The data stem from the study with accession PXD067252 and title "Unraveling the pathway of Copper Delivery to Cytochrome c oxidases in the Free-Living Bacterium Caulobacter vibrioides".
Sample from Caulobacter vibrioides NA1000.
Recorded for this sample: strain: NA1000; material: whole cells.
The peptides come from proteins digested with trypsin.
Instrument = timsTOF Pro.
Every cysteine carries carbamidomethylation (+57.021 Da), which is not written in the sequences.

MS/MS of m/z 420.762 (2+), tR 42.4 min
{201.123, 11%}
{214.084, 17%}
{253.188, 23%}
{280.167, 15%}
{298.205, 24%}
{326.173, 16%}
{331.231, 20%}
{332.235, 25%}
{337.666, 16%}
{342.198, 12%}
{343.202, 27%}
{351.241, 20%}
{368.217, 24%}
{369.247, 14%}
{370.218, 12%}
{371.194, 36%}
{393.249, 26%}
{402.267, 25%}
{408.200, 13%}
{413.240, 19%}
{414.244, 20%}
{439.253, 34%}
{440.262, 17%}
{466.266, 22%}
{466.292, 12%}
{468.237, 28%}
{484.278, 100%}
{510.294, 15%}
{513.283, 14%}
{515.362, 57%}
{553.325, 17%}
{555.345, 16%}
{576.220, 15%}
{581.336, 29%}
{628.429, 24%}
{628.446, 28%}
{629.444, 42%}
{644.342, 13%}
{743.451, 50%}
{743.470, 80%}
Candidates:
1. PDLLAAIK [very high, 99%]
Mods: none
Calculated monoisotopic mass: 839.5117 Da
Bonds covered: 6 of 7
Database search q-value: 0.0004
Peptide ends: one end was not made by the enzyme
Order not shown by the fragments: I7-K8
Fragment ions: 331.231 (y3+) | 402.267 (y4+) | 515.362 (y5+) | 628.446 (y6+) | 743.470 (y7+) | 326.173 (b3+) | 439.253 (b4+) | 510.294 (b5+) | 581.336 (b6+) | 413.240 (internal DLLA)